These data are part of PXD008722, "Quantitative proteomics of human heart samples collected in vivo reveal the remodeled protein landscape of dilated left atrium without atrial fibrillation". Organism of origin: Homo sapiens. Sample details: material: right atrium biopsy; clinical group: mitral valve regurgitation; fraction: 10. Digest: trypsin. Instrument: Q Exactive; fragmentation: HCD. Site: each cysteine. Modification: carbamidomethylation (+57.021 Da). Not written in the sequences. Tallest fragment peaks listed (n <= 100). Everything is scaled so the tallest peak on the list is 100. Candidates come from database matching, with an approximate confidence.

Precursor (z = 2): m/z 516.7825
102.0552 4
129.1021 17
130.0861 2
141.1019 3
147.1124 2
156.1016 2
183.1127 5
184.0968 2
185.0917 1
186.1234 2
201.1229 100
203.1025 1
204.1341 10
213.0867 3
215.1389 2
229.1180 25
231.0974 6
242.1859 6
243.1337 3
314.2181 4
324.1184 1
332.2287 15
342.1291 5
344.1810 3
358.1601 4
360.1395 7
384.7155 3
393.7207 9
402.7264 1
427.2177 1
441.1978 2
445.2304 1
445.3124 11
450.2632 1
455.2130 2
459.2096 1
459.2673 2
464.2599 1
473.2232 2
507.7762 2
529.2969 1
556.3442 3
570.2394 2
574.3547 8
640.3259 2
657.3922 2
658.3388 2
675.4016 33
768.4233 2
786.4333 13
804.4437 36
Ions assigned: y1+ +K at 147.1124, y2+ +G at 204.1341, y3+ +K at 332.2287, y4+ +I at 445.3124, y5+ +E at 574.3547, y6+ +T at 675.4016, y7+ +E at 804.4437, y7++ at 402.7264, y8++ +L at 459.2673, b2+ +DL at 229.1180, b3+ +E at 358.1601, b4+ +T at 459.2096, y1-H2O+ at 129.1021, y1-NH3+ at 130.0861, y2-H2O+ at 186.1234, y3-H2O+ at 314.2181, y5-H2O+ at 556.3442, y6-H2O+ at 657.3922, y7-H2O+ at 786.4333, y7-H2O++ at 393.7207, y8-H2O++ at 450.2632, b4-H2O+ at 441.1978, b5-H2O+ at 570.2394, a2+ at 201.1229, precursor-H2O++ at 507.7762, int ET-CO at 203.1025, int ET-H2O at 213.0867, int LE-CO at 215.1389, int ET at 231.0974, int IK at 242.1859, int LE at 243.1337, int ETE-H2O at 342.1291, int LET at 344.1810, int ETE at 360.1395, int LETE at 473.2232, imm. E at 102.0552
Ranked matches: {"DLETEIKGK": 0.99}
Modified residues: none
Formula: C44H77N11O17
Matched intensity: 92%
Cleavages seen: 8 of 8
Protein: Nebulette (NEBL, O76041)
Residues the ladder does not order: none